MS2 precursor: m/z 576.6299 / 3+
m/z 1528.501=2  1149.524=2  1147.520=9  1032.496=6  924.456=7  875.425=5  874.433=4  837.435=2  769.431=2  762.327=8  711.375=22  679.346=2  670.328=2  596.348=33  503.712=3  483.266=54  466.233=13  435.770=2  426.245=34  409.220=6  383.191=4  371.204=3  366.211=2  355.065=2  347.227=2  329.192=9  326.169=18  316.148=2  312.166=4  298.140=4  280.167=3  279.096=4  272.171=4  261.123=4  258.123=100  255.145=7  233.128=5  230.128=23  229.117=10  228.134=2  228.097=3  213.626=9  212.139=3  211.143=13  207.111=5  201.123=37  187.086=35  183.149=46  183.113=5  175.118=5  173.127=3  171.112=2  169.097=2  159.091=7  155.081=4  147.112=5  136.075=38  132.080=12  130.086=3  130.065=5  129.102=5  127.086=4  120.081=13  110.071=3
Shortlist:
#1 AWIPIDGTYDLGPGPR	99%
Modified residues: none
Monoisotopic mass: 1726.8679 Da
Cleavages seen: 11 of 15
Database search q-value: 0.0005
Order not shown by the fragments: A1-W2, P4-D6, G7-T8
Fragment annotation: 127.086 (int(GP-CO)) | 136.075 (immonium Y) | 155.081 (int(GP)) | 159.091 (immonium W) | 171.112 (int(LG)) | 175.118 (y1) | 183.149 (int(IP-CO)) | 201.123 (int(ID-CO)) | 211.143 (int(IP)) | 213.626 (y4++) | 229.117 (int(ID)) | 230.128 (a2) | 255.145 (y2-NH3) | 258.123 (b2) | 272.171 (y2) | 279.096 (int(YD)) | 312.166 (y3-NH3) | 326.169 (int(PID)) | 329.192 (y3) | 371.204 (b3) | 383.191 (int(PIDG)) | 409.220 (y4-NH3) | 426.245 (y4) | 466.233 (y5-NH3) | 483.266 (y5) | 596.348 (y6) | 670.328 (y13-H2O++) | 679.346 (y13++) | 711.375 (y7) | 874.433 (y8) | 1032.496 (y10)

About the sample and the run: Digestion protease: trypsin. MS/MS acquired on Q Exactive. Peaks come from MaxQuant's processed lists, in which most multiply charged fragments are given as 1+.